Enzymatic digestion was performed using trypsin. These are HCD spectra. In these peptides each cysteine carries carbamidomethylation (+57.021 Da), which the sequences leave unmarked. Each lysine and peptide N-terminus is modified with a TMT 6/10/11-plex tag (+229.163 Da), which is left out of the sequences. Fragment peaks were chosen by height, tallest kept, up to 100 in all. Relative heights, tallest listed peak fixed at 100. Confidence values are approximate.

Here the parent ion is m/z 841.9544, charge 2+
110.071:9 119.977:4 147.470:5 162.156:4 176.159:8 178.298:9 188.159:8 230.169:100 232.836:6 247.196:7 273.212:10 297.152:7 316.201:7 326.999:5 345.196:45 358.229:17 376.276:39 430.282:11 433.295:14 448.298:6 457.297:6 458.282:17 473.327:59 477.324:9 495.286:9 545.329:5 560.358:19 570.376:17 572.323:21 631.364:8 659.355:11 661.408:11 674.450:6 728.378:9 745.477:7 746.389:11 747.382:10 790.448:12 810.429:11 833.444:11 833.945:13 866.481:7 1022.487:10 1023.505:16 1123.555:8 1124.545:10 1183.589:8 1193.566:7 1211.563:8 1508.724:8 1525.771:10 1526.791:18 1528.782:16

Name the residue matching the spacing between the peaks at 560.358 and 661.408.
A residue mass of 101.048, that of threonine (T), matches the observed gap of 101.050.

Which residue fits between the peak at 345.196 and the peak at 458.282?
The step is 113.086; leucine or isoleucine (L/I) has residue mass 113.084 and matches it.

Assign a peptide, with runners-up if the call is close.
DLNSSFETSPK (near certain, 99%)

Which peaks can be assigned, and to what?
[(376.276, "y1"), (473.327, "y2"), (560.358, "y3"), (661.408, "y4"), (790.448, "y5"), (345.196, "b1"), (458.282, "b2"), (572.323, "b3"), (659.355, "b4"), (746.389, "b5"), (1022.487, "b7"), (1123.555, "b8"), (728.378, "b5-H2O"), (430.282, "a2"), (631.364, "a4"), (833.444, "p-NH3++"), (230.169, "whole tag"), (833.945, "p-NH3++ isotope")]

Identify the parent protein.
Serine/threonine-protein kinase VRK3 (Vrk3, Q8K3G5, Mus musculus), residues 51 to 61.

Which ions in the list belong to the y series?
y1, y2, y3, y4 and y5.

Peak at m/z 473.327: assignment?
m/z 473.327 is due to y2, that is, the last 2 residues (PK), charge 1+.